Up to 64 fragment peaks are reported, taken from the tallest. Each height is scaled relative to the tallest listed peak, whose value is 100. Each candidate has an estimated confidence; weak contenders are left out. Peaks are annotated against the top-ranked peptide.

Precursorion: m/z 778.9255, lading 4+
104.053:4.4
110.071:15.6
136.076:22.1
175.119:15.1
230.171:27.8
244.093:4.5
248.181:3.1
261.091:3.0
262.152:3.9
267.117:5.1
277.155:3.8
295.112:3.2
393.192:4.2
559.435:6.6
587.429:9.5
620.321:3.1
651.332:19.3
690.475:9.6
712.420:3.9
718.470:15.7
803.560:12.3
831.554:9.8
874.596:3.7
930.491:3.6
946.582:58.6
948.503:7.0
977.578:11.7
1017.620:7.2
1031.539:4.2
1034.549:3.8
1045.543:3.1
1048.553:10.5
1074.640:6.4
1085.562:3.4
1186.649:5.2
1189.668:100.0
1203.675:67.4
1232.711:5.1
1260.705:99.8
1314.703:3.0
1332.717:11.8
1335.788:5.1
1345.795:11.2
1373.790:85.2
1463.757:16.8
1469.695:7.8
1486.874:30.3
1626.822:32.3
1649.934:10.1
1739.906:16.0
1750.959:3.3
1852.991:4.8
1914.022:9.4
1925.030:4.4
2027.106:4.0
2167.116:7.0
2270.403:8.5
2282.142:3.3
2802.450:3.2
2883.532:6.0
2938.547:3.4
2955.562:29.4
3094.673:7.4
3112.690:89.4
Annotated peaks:
ion	m/z
immonium M	104.053
immonium Y	136.076
y1	175.119
cleaved tag	230.171
internal DAG	244.093
internal ME	261.091
y2	262.152
internal YM-CO	267.117
internal IY	277.155
internal YM	295.112
y3	393.192
a1	559.435
b1	587.429
y5	620.321
a2	690.475
internal PEK[TMT6plex]Q	712.420
b2	718.470
a3	803.560
b3	831.554
b4	946.582
y6	977.578
b5	1017.620
b6	1074.640
y8-NH3	1186.649
b7	1189.668
y8	1203.675
a8	1232.711
b8	1260.705
y9-H2O	1314.703
y9	1332.717
a9	1345.795
b9	1373.790
y10	1463.757
b10	1486.874
y11	1626.822
b11	1649.934
y12	1739.906
y13	1852.991
y17	2167.116
y18	2282.142
prec	3112.690
Sequences that fit:
  [TMT6plex]-K[TMT6plex]MIDAGDALIYMEPEK[TMT6plex]QVMSR, secure, 99%
Chemical formula: C128[13C]12H233N30[15N]3O39S3; From protein: Leucine--tRNA ligase, cytoplasmic (LARS1, Q9P2J5); Residues: 497-517; Residues the ladder does not order: P14-E15, Q17-V18

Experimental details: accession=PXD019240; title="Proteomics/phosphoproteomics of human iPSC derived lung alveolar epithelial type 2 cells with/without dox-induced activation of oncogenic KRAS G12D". In terms of species, the sample is from Homo sapiens. Experimental condition: strain: iPSC line with NKX2-1 GFP and SFTPC tdTomato reporters; material: iPSC-derived alveolar epithelial type 2 cells; genotype: doxycycline-inducible KRAS G12D in AAVS1; extract: whole proteome; tmt mix: doxycycline vs vehicle. The digest was prepared with trypsin. Spectrometer: Q Exactive HF-X. Peaks come from MaxQuant's processed lists, in which most multiply charged fragments are given as 1+.